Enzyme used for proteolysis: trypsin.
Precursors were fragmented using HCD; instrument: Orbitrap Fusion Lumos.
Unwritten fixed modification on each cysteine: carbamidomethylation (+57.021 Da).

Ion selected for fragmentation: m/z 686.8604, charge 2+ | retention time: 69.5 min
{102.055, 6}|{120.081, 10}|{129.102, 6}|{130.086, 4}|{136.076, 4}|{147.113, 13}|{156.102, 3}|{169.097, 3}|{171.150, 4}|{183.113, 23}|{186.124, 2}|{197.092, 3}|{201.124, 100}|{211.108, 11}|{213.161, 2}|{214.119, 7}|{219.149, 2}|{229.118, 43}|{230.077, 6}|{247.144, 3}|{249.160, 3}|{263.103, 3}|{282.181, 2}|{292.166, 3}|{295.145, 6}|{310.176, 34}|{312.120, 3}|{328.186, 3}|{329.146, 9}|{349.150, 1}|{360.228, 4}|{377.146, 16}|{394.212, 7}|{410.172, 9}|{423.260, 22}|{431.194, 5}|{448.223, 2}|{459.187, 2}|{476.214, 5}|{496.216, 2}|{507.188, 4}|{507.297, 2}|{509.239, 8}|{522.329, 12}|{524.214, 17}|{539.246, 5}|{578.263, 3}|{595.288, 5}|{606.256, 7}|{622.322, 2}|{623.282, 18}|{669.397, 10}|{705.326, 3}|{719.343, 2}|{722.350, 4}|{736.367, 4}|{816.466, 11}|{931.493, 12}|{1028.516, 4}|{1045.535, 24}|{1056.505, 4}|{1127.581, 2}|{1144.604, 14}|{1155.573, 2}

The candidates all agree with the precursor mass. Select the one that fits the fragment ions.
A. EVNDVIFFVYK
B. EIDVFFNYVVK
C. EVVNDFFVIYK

C, sequence EVVNDFFVIYK. Matched fragment ions of the b and y series: 5 for A, 1 for B and 11 for C.

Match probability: 99%
Explained peaks: 201.124 (a_2+); 229.118 (b_2+); 310.176 (y_2+); 1045.535 (y_8+); 423.260 (y_3+); 524.214 (NDFF internal); 377.146 (NDF internal); 1144.604 (y_9+); 147.113 (y_1+); 522.329 (y_4+); 931.493 (y_7+); 211.108 (b_2-H2O+); 816.466 (y_6+); 669.397 (y_5+); 120.081 (immonium F); 410.172 (DFF internal); 329.146 (VND internal); 509.239 (DFFV internal); 214.119 (VN internal); 394.212 (FFV internal); 102.055 (a_1+); 230.077 (ND internal); 129.102 (y_1-H2O+); 295.145 (FF internal); 539.246 (b_5-H2O+); 476.214 (VNDF internal); 1028.516 (y_8-NH3+); 130.086 (y_1-NH3+); 360.228 (FVI internal); 136.076 (immonium Y); 247.144 (FV internal); 263.103 (DF internal); 292.166 (y_2-H2O+); 328.186 (b_3+); 186.124 (VN-CO internal); 219.149 (FV-CO internal); 507.297 (FFVI internal); 213.161 (VI internal); 1127.581 (y_9-NH3+)